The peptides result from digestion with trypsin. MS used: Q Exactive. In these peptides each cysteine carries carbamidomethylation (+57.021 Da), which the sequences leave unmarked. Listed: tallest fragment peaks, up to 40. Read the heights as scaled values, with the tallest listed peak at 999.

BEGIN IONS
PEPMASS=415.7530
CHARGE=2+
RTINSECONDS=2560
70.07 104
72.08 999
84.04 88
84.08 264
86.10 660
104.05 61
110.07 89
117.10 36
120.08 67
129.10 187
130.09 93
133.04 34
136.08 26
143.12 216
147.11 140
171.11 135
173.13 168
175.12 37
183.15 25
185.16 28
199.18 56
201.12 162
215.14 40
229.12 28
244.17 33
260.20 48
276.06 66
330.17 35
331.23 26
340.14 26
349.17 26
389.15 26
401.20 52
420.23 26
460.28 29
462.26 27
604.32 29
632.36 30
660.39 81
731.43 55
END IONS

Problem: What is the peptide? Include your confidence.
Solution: VASLEALK (very strong, 99%)

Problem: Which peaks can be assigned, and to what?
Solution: 147.11 y1 | 260.20 y2 | 331.23 y3 | 460.28 y4 | 660.39 y6 | 731.43 y7 | 171.11 b2 | 129.10 y1-H2O | 130.09 y1-NH3 | 143.12 a2 | 173.13 int SL-CO | 201.12 int SL | 330.17 int SLE | 401.20 int ASLE | 72.08 imm(V) | 84.04 imm(E-H2O) | 84.08 imm(K-NH3) | 86.10 imm(L/I)

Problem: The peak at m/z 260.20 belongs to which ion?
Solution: m/z 260.20 represents y2, namely the last 2 residues (LK), charge 1+.

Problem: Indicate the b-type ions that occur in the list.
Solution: b2.

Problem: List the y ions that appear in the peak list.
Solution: y1, y2, y3, y4, y6 and y7.

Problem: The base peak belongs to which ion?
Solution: The ion imm(V) gives the peak at m/z 72.08; it corresponds to the immonium ion of valine.